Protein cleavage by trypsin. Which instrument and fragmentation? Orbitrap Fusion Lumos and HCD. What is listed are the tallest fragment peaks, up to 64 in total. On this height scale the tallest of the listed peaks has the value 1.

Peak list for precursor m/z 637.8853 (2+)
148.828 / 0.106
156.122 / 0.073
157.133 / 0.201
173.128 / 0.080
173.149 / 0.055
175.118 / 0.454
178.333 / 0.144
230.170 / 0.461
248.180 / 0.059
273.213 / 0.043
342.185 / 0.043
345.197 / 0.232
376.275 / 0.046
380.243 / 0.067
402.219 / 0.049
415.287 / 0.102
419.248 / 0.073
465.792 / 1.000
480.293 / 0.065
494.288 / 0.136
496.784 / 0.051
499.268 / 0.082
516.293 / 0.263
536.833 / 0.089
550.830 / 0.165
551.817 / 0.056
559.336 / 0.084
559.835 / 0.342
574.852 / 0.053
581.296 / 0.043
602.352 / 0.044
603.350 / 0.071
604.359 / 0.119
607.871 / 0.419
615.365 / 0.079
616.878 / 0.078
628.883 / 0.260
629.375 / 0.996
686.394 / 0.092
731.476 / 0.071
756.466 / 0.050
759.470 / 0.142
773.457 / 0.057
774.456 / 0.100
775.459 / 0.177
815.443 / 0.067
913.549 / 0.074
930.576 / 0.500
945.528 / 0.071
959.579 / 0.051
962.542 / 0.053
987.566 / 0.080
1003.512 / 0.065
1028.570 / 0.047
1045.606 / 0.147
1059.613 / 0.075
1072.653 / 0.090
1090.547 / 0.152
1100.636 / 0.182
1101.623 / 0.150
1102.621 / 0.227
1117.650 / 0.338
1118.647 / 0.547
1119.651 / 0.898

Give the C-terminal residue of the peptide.
R = arginine.

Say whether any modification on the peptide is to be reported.
Yes (a TMT 6/10/11-plex tag on the N-terminus and a TMT 6/10/11-plex tag on K3).

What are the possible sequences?
[TMT6plex]-DGK[TMT6plex]PMLR, probability 95%

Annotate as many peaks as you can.
y_1 +R at 175.12; y_3 +ML at 419.25; y_4 +P at 516.29; y_6 +GK[TMT6plex] at 930.58; y_6^2+ at 465.79; b_1 +[TMT6plex]-D at 345.20; b_2 +G at 402.22; b_3 +K[TMT6plex] at 759.47; b_5 +PM at 987.57; b_5^2+ at 494.29; b_6^2+ +L at 550.83; y_4-17 at 499.27; y_6-17 at 913.55; a_3 at 731.48; a_5 at 959.58; prec-18^2+ at 628.88; prec-17^2+ at 629.38; internal PML at 342.19; internal GK[TMT6plex] at 415.29; cleaved tag at 230.17

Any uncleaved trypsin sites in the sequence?
It has none.

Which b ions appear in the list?
b1, b2, b3, b5 and b6.

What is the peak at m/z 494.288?
At m/z 494.288: b_5^2+, corresponding to the first 5 residues (DGKPM), charge 2+.

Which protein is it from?
Serine-threonine kinase receptor-associated protein (STRAP, Q9Y3F4), residues 38 to 44.